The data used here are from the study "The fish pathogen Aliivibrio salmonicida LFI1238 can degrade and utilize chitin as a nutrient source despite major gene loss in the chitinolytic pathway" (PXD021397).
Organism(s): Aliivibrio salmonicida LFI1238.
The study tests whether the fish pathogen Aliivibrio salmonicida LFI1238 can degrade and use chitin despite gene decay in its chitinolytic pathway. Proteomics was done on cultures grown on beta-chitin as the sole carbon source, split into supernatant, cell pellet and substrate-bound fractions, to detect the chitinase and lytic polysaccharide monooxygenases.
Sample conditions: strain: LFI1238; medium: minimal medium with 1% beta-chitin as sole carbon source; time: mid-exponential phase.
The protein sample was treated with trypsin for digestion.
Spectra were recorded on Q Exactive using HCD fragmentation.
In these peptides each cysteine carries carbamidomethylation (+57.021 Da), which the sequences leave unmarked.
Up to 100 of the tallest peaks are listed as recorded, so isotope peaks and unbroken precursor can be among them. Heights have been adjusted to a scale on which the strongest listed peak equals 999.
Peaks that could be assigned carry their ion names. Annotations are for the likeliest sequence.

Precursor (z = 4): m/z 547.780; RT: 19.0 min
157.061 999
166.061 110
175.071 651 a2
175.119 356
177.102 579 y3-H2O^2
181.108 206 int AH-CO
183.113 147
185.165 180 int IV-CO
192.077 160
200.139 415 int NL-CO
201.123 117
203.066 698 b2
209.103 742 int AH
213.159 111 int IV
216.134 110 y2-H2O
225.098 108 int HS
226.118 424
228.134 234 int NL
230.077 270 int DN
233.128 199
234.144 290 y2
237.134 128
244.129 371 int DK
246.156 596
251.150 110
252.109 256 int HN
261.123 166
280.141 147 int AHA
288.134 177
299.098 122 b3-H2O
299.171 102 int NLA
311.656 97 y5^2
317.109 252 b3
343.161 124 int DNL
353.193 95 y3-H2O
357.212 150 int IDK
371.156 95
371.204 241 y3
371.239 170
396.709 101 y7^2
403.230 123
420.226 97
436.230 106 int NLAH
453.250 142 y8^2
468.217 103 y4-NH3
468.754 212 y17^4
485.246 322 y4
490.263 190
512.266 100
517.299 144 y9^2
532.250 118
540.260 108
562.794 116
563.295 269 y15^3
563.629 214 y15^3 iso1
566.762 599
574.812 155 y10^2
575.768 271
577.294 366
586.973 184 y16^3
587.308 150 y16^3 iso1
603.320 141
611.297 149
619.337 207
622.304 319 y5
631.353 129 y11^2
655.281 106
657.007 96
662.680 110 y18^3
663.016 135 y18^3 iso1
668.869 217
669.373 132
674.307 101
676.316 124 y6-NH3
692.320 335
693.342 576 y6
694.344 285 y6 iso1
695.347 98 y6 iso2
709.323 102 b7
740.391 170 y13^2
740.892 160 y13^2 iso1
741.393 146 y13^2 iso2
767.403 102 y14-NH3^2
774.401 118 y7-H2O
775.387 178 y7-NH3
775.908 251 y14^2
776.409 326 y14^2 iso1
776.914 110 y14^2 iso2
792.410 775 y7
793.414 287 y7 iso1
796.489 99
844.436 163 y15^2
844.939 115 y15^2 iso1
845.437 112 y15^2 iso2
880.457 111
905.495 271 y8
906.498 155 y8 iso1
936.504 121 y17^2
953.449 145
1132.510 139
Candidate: SDNLAHASMIDKIVAHNHSK 0.99
PTMs: none | Formula: C92H150N30O30S | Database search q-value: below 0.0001 | Organism: Aliivibrio salmonicida | Order not shown by the fragments: S1-D2, S8-M9, S19-K20